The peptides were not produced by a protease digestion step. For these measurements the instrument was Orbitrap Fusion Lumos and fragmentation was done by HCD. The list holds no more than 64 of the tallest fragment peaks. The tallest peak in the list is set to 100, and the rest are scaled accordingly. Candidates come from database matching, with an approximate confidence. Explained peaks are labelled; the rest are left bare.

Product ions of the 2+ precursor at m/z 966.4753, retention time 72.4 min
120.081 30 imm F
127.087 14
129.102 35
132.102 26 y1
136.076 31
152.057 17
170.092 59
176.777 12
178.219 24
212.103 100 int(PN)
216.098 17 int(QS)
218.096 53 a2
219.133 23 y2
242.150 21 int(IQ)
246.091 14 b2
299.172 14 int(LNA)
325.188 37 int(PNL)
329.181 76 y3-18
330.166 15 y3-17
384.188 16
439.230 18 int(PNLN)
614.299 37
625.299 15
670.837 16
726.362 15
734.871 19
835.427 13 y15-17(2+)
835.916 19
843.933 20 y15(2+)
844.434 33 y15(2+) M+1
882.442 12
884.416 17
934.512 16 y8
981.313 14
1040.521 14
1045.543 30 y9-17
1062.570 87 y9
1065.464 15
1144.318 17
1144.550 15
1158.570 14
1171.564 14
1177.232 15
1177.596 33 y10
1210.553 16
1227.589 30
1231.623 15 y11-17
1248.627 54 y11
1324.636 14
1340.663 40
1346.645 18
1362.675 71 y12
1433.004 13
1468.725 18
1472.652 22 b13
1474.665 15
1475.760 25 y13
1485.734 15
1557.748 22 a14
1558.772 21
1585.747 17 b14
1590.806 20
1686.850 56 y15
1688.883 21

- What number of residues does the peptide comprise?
  The peptide is 17 residues long.

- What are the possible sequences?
  NMPNLNADQRNGFIQSL, probability 99%

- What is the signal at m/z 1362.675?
  What appears at m/z 1362.675 is y12, namely the last 12 residues (NADQRNGFIQSL), charge 1+.

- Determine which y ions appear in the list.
  y1, y2, y8, y9, y10, y11, y12, y13 and y15.

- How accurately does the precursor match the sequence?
  That is an error of +2.1 ppm, since the calculated m/z is 966.4732.